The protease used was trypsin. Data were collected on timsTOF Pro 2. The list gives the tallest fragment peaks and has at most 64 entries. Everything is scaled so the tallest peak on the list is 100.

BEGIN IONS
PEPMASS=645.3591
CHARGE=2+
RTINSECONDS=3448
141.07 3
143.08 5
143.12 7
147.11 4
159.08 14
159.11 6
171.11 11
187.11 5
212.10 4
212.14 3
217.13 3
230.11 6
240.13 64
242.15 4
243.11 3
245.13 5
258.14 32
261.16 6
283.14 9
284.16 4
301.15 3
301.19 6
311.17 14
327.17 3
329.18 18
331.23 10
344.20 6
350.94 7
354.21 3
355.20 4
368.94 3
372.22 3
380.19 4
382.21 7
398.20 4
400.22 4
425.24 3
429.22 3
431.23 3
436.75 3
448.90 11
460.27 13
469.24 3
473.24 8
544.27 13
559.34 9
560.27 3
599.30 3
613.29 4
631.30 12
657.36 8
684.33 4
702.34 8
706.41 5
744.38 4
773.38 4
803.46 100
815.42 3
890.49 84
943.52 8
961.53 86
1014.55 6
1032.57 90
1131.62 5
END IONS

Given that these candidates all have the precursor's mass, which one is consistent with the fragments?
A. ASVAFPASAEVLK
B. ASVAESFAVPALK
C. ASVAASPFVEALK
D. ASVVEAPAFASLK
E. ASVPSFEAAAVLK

Answer: C, ASVAASPFVEALK.

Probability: 99%
Identified fragments:
ion	m/z
y7	803.46
y10	1032.57
y9	961.53
y8	890.49
b3-H2O	240.13
b3	258.14
b4	329.18
b2	159.08
b4-H2O	311.17
y4	460.27
PFVEA internal	544.27
VA internal	171.11
y3	331.23
y5	559.34
y9-H2O	943.52
PFVEAL internal	657.36
PFVE internal	473.24
VA-CO internal	143.12
b5-H2O	382.21
SV-CO internal	159.11
PFV internal	344.20
y10-H2O	1014.55
AAS internal	230.11
a4	301.19
SV internal	187.11
PF internal	245.13
AA internal	143.08
y6	706.41
y1	147.11
b5	400.22
VAA internal	242.15
AAS-H2O internal	212.10
a5	372.22
y8-H2O²⁺	436.75
b2-H2O	141.07
SPFV internal	431.23
PF-CO internal	217.13
b6-H2O	469.24
AASP internal	327.17